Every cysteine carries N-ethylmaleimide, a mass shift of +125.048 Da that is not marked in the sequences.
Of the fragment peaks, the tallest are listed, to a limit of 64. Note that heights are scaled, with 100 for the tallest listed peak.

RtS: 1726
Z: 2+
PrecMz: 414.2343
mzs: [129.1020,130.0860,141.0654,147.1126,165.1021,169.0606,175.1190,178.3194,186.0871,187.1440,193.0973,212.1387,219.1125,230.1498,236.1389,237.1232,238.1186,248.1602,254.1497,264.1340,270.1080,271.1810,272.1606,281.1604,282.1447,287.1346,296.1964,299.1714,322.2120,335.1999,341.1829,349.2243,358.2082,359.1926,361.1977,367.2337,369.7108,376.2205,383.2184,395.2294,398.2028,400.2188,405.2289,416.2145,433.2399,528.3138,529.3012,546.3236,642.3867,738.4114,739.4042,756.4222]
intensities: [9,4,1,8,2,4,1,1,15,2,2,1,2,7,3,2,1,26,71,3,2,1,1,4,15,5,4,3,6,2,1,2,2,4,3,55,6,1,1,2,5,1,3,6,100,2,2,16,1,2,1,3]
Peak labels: none made
Possible identities: unknown

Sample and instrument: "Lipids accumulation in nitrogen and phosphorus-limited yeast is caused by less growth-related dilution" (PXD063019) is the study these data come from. The study's record names Yarrowia lipolytica and Rhodotorula toruloides. Conditions of this sample: strain: IFO0880; material: cells; method: label-free data-dependent acquisition, Orbitrap Fusion Lumos. enzyme=trypsin. The method of fragmentation was HCD.